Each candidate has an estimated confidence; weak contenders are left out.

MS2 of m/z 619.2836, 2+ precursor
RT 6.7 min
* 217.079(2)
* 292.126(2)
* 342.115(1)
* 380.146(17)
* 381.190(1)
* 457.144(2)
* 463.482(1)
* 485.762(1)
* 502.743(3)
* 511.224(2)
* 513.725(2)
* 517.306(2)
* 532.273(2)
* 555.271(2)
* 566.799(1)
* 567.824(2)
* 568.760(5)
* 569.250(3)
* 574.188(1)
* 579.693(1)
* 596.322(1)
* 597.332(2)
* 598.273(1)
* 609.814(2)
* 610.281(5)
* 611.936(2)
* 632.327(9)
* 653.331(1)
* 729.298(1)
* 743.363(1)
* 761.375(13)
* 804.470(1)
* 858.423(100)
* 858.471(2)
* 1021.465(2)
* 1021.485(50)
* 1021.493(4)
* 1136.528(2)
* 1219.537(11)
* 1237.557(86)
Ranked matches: {"TDYPEDDVKR": "99%"}
Mods: none
Elemental formula: C52H80N14O21
Mass error: -7.7 ppm
Bonds covered: 6 of 9
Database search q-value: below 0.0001
Fragment assignments: {"517.31": "y(4)", "632.33": "y(5)", "761.38": "y(6)", "381.19": "y(6)++", "858.42": "y(7)", "1021.49": "y(8)", "1136.53": "y(9)", "568.76": "y(9)++", "217.08": "b(2)", "380.15": "b(3)", "743.36": "y(6)-H2O", "502.74": "y(8)-NH3++", "610.28": "p-H2O++", "1237.56": "p"}

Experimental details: Enzymatic digestion was performed using trypsin.